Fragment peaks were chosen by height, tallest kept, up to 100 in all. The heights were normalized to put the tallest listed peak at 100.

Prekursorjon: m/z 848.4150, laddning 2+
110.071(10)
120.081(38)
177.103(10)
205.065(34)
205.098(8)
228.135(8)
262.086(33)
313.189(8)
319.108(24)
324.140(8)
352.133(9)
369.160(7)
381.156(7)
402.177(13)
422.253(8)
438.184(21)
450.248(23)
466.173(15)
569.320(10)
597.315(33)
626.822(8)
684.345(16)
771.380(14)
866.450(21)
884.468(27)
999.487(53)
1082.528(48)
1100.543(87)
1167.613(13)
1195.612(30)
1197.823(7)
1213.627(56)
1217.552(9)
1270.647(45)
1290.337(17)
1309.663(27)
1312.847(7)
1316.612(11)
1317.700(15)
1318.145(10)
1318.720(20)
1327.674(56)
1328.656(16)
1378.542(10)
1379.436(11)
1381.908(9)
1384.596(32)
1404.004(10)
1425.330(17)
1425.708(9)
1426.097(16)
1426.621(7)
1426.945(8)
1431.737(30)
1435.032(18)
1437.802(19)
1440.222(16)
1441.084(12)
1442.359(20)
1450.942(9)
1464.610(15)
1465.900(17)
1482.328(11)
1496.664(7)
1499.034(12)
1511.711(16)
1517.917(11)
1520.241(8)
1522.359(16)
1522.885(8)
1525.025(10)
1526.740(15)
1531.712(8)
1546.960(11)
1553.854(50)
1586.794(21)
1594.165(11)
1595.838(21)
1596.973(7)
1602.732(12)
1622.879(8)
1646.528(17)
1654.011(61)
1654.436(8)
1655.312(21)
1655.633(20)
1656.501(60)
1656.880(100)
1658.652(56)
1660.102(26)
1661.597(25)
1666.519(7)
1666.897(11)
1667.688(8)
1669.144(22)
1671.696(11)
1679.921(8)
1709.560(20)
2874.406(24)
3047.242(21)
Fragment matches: {"110.07": "immonium H", "120.08": "immonium F", "228.14": "int(LGG)", "262.09": "int(GGM(ox))", "313.19": "b3+", "319.11": "int(GGM(ox)G)", "369.16": "y3+", "422.25": "a4+", "450.25": "b4+", "569.32": "a5+", "597.32": "b5+", "626.82": "b12-H2O++", "684.35": "b6+", "771.38": "b7+", "866.45": "b8-H2O+", "884.47": "b8+", "999.49": "b9+", "1082.53": "b10-H2O+", "1100.54": "b10+", "1195.61": "b11-H2O+", "1213.63": "b11+", "1270.65": "b12+", "1309.66": "b13-H2O+", "1327.67": "b13+", "1511.71": "y14+", "1531.71": "b15+"}
Peptide candidates:
1. ALQHFSSLDTLGGM(ox)GF-(amid): secure
Matched intensity: 35%
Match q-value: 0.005
From protein: Neuropeptide-Like Protein (nlp-5, Q20017)
Taxon: Caenorhabditis elegans
Measured neutral mass: 1694.815 Da
Order not fixed by the main ion series: A1-L2, M14-G15

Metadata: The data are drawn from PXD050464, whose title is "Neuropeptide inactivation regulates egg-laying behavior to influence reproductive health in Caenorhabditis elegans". The sample was prepared from Caenorhabditis elegans. Conditions of this sample: material: whole worms (adult hermaphrodites); time: day 2 adult; extract: acidified methanol, hexane delipidated, size-exclusion >700 Da, C18 desalted (endogenous peptides). These peptides were analyzed without prior protease digestion. Mass spectrometer: Q Exactive.